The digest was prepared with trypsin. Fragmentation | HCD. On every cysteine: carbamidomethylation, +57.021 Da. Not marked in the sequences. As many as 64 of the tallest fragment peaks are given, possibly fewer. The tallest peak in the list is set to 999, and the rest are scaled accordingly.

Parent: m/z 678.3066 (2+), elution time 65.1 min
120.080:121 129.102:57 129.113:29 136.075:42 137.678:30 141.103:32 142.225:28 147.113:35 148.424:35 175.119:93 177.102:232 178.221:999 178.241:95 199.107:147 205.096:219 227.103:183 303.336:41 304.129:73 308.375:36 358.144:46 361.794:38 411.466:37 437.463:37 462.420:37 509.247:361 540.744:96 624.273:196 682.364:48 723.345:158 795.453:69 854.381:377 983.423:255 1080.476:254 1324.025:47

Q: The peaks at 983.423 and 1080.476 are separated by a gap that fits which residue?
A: Taking the difference yields 97.053, in agreement with proline (P), residue mass 97.053.

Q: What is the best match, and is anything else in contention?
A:
  GFAPEMVDGYNR (99%)

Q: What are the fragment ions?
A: {"Imm-F": 120.080, "Imm-R": 129.113, "Imm-Y": 136.075, "y1": 175.119, "a2": 177.102, "PE-CO internal": 199.107, "b2": 205.096, "PE internal": 227.103, "PEM internal": 358.144, "y4": 509.247, "y9(2+)": 540.744, "y5": 624.273, "y6": 723.345, "y7": 854.381, "y8": 983.423, "y9": 1080.476}

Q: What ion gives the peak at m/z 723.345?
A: m/z: 723.345 | Ion: y6 | Description: the last 6 residues (VDGYNR), charge 1+